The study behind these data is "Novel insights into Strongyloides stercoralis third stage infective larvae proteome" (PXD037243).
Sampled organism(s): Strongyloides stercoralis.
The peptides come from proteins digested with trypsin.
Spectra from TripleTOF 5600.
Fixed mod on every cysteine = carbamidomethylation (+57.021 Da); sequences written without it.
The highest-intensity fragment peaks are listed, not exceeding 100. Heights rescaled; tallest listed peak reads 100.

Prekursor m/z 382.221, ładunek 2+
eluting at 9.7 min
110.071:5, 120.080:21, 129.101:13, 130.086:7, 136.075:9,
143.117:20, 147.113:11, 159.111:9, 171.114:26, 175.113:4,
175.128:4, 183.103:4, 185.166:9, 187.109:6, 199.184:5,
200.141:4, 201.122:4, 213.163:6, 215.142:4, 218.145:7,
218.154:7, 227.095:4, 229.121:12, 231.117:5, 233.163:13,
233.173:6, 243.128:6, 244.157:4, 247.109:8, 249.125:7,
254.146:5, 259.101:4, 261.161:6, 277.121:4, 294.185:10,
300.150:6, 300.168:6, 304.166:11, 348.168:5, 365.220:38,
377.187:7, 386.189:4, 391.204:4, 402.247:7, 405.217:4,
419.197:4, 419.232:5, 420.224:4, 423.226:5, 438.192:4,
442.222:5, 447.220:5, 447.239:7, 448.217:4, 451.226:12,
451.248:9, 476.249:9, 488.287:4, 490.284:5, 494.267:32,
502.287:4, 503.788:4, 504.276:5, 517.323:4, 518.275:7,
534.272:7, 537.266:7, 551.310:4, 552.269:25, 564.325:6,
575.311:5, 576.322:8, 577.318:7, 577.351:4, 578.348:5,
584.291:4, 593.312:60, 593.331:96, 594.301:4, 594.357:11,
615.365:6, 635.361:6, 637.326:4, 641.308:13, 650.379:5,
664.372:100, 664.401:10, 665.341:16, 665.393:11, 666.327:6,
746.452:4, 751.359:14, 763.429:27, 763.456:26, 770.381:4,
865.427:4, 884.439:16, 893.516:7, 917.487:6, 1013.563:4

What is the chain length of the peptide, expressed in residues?
Number of residues: 7.

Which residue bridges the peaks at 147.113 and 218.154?
The distance between the peaks is 71.041, which fits the residue mass of alanine (A), 71.037.

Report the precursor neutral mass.
Subtract 1.00728 from the m/z and multiply the result by 2: 762.427 Da.

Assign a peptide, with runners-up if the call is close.
VAVEFAK
Est. probability: 0.99
Also possible: -

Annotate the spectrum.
[(664.372, "y6"), (593.331, "y5"), (365.220, "y3"), (494.267, "y4"), (171.114, "b2"), (120.080, "Imm-F"), (143.117, "a2"), (147.113, "y1"), (476.249, "y4-H2O"), (130.086, "y1-NH3"), (218.154, "y2"), (575.311, "y5-H2O"), (200.141, "y2-H2O"), (201.122, "y2-NH3")]

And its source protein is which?
Glutamate dehydrogenase (A0A0K0E457), residues 186 to 192.